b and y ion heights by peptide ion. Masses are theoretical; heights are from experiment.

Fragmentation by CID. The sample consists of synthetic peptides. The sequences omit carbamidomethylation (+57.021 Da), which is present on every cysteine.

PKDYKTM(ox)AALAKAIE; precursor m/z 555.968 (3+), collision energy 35
{720.874, 100} [y13++]
{703.379, 35} [b13++]
{759.921, 30} [b14++]
{663.360, 28} [y12++]
{667.860, 19} [b12++]
{784.921, 19} [y14++]
{603.813, 16} [b11++]
{476.234, 15} [b8++]
{511.752, 14} [b9++]
{531.314, 13} [y5]
{644.398, 13} [y6]
{226.155, 11} [b2]
{786.472, 11} [y8]
{715.435, 8} [y7]
{341.182, 7} [b3]
{460.277, 7} [y4]
{581.829, 7} [y11++]
{632.340, 7} [b5]
{261.145, 6} [y2]
{517.781, 6} [y10++]
{568.294, 6} [b10++]
{440.715, 5} [b7++]
{467.257, 4} [y9++]
{504.245, 4} [b4]
{733.388, 3} [b6]
{1034.555, 3} [y10]
{332.182, 2} [y3]
{1135.582, 2} [b10]
{1206.619, 2} [b11]
{393.740, 1} [y8++]
{933.507, 1} [y9]
{1022.498, 1} [b9]

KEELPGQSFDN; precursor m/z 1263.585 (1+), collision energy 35
{1131.532, 100} [b10]
{764.321, 97} [y7]
{877.405, 22} [y8]
{782.404, 16} [b7]
{1016.505, 14} [b9]
{869.436, 9} [b8]
{500.271, 3} [b4]
{654.346, 3} [b6]
{1006.448, 3} [y9]
{1135.490, 3} [y10]
{482.188, 2} [y4]
{597.324, 2} [b5]
{610.247, 1} [y5]

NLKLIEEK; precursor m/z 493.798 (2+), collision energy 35
{759.461, 100} [y6]
{711.440, 91} [b6]
{631.366, 76} [y5]
{276.155, 65} [y2]
{436.776, 33} [y7++]
{518.282, 28} [y4]
{380.234, 18} [y6++]
{469.313, 18} [b4]
{840.483, 16} [b7]
{582.397, 15} [b5]
{228.134, 13} [b2]
{405.198, 10} [y3]
{356.229, 8} [b3]
{147.113, 6} [y1]
{872.545, 3} [y7]
{420.745, 1} [b7++]

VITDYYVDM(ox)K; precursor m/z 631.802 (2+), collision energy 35
{1050.445, 100} [y8]
{671.307, 19} [y5]
{525.726, 16} [y8++]
{409.175, 15} [y3]
{834.370, 15} [y6]
{949.397, 15} [y7]
{213.160, 11} [b2]
{508.244, 11} [y4]
{854.429, 11} [b7]
{592.298, 10} [b5]
{755.361, 8} [b6]
{294.148, 7} [y2]
{969.456, 6} [b8]
{429.234, 5} [b4]
{582.268, 5} [y9++]
{314.207, 4} [b3]
{1116.492, 2} [b9]
{1163.529, 2} [y9]

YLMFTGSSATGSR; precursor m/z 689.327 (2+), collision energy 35
{722.343, 100} [y8]
{823.390, 98} [y9]
{970.459, 73} [y10]
{1101.499, 62} [y11]
{551.253, 35} [y11++]
{277.155, 31} [b2]
{578.289, 24} [y6]
{656.311, 24} [b5]
{665.321, 24} [y7]
{491.257, 21} [y5]
{408.195, 20} [b3]
{420.220, 19} [y4]
{1203.535, 17} [b12]
{555.264, 12} [b4]
{319.172, 8} [y3]
{713.333, 7} [b6]
{485.733, 6} [y10++]
{800.365, 6} [b7]
{958.434, 6} [b9]
{1059.482, 6} [b10]
{887.397, 5} [b8]
{607.795, 3} [y12++]
{262.151, 2} [y2]
{412.199, 1} [y9++]
{1116.503, 1} [b11]
{1214.583, 1} [y12]

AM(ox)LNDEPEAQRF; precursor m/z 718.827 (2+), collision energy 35
{747.378, 100} [y6]
{636.288, 73} [b11++]
{690.276, 40} [b6]
{1218.575, 25} [y10]
{876.421, 22} [y7]
{322.187, 21} [y2]
{521.283, 21} [y4]
{450.246, 19} [y3]
{991.448, 18} [y8]
{1105.491, 18} [y9]
{1115.467, 16} [b10]
{553.249, 15} [y9++]
{683.309, 13} [y11++]
{561.234, 12} [b5]
{987.409, 11} [b9]
{446.207, 7} [b4]
{916.372, 7} [b8]
{650.326, 4} [y5]
{332.164, 3} [b3]
{609.791, 3} [y10++]
{219.080, 2} [b2]
{438.714, 1} [y7++]